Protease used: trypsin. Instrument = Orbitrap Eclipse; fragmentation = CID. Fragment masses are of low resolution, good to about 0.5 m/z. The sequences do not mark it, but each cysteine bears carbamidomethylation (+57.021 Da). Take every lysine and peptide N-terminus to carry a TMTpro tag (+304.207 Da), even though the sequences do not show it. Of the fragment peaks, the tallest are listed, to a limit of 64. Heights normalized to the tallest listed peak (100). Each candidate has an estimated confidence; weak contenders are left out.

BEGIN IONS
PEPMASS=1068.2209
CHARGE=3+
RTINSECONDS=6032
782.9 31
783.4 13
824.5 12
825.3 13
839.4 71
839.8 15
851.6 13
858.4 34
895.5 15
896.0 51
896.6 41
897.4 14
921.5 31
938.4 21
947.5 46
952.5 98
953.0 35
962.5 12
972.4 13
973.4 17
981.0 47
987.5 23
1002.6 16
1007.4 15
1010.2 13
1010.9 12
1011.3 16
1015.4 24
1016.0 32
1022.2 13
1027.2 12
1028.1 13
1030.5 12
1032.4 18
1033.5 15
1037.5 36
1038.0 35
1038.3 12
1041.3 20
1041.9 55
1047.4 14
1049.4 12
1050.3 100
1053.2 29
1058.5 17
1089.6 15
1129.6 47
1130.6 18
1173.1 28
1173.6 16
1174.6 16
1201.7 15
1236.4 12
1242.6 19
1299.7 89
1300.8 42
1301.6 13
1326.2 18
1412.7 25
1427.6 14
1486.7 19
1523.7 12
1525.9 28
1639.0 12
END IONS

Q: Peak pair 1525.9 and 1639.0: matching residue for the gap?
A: The gap comes to 113.1. The residue that fits is leucine or isoleucine (L/I), residue mass 113.1.

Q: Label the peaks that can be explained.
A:
* 858.4 = y_10
* 987.5 = y_11 +E
* 1058.5 = y_12 +A
* 1129.6 = y_13 +A
* 1299.7 = y_15 +GI
* 1412.7 = y_16 +I
* 1525.9 = y_17 +L
* 1639.0 = y_18 +L
* 1047.4 = y_22 2+
* 1427.6 = b_10
* 782.9 = b_11 2+ +H
* 839.4 = b_12 2+ +L
* 896.0 = b_13 2+ +L
* 952.5 = b_14 2+ +I
* 981.0 = b_15 2+ +G
* 1037.5 = b_16 2+ +I
* 1173.1 = b_19 2+ +AAE
* 1201.7 = b_20 2+ +G
* 1242.6 = y_14 or y_25 2+
* 1130.6 = y_13 isotope
* 1300.8 = y_15 isotope

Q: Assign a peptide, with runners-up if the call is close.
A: ELGDDYLSTEHLLIGIAAEGGAAGEALGR, 98%